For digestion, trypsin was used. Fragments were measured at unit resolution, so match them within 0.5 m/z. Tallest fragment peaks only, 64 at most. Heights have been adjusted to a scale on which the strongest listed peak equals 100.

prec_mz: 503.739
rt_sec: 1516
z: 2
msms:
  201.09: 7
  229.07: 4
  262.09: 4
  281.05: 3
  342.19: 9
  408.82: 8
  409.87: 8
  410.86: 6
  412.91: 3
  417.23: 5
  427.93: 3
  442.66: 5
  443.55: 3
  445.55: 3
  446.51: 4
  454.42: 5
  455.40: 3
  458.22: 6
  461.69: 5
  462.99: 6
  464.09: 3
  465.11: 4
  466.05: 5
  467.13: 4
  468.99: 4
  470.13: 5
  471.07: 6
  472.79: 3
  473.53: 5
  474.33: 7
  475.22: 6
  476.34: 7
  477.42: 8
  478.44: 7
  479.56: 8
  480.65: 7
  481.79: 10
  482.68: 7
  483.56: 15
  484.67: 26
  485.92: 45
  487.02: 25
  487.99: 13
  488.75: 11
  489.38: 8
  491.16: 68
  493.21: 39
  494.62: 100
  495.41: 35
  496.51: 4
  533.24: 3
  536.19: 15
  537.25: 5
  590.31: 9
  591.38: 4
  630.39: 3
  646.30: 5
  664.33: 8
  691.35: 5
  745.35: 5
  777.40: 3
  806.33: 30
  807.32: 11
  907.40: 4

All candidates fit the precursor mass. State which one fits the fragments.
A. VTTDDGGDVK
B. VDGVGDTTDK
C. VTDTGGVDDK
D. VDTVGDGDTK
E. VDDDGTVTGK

Which one? C, VTDTGGVDDK.

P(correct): 0.99
Explained peaks: 201.09 (b2), 262.09 (y2), 417.23 (b4), 458.22 (y4-H2O), 474.33 (b5), 476.34 (y4), 494.62 (parent-H2O++), 533.24 (y5), 590.31 (y6), 591.38 (y6 M+1), 630.39 (b7), 691.35 (y7), 745.35 (b8), 806.33 (y8), 807.32 (y8 M+1), 907.40 (y9)